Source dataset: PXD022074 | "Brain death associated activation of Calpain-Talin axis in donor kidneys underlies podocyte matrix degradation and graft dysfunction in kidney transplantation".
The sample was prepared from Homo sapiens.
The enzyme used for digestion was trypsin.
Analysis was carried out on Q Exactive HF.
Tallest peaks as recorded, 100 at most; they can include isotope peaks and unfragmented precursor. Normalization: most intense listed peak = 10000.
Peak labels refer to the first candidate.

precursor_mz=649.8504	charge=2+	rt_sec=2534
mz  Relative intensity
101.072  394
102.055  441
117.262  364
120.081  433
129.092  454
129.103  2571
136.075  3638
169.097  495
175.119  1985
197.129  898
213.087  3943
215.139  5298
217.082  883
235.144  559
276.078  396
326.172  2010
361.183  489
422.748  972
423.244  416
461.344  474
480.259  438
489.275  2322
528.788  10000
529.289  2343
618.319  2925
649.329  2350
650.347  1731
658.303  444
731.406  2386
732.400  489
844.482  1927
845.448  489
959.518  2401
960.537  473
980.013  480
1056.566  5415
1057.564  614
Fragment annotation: 528.788 [y9++]; 1056.566 [y9]; 215.139 [a2]; 213.087 [int PD]; 618.319 [y5]; 959.518 [y8]; 731.406 [y6]; 529.289 [y9++ isotope]; 489.275 [y4]; 326.172 [int IPD]; 175.119 [y1]; 844.482 [y7]; 422.748 [y7++]; 1057.564 [y9 isotope]; 361.183 [y3]; 102.055 [a1]; 480.259 [y8++]
Best match: EIPDLLEKGER
Assignment confidence: confident
Other candidates: nothing close
Elemental formula: C56H95N15O20 | Theoretical neutral mass: 1297.6878 Da | Precursor error: -1.2 ppm | Matched intensity: 71% | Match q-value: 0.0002 | Stretches of unproven order: E1-I2, G9-E10